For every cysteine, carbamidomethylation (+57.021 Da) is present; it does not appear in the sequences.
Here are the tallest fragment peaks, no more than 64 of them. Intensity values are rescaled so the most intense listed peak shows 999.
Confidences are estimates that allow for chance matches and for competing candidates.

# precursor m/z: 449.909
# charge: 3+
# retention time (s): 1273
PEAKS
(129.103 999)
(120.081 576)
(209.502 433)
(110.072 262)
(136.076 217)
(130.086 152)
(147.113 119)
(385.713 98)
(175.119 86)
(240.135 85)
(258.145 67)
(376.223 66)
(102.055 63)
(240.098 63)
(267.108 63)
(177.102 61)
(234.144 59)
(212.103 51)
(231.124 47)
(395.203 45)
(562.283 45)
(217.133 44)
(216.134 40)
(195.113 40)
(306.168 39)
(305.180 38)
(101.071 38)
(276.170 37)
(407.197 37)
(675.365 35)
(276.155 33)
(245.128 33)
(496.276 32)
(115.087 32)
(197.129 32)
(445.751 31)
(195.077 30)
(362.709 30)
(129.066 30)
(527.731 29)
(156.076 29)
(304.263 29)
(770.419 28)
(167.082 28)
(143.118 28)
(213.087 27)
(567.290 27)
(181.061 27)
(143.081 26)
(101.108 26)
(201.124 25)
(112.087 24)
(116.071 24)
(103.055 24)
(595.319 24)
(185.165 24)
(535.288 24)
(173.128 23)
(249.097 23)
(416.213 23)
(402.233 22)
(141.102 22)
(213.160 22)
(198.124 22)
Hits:
  QEVTSKLEQASK | strong, 90%
PTMs: none; Molecular formula: C56H98N16O22; Theoretical neutral mass: 1346.7042 Da; Intensity explained: 36%; Bonds covered: 8 of 11; Order taken from the database: Q1-V3, E8-Q9
Ions assigned: [(101.071, "a1"), (101.108, "imm K"), (102.055, "imm E"), (129.103, "y1-18"), (130.086, "y1-17"), (147.113, "y1"), (216.134, "y2-18"), (234.144, "y2"), (240.098, "b2-18"), (305.180, "y3"), (402.233, "y7^2"), (416.213, "y4-17"), (445.751, "y8^2"), (496.276, "y9^2"), (562.283, "y5"), (675.365, "y6")]

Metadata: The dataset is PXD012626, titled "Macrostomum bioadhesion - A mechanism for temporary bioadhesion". The sample analysed here came from Macrostomum lignano. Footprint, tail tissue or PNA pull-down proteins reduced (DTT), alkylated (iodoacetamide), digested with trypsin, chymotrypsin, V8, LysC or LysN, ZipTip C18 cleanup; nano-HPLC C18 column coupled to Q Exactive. The peptides result from digestion with trypsin. Which instrument and fragmentation? Q Exactive and HCD.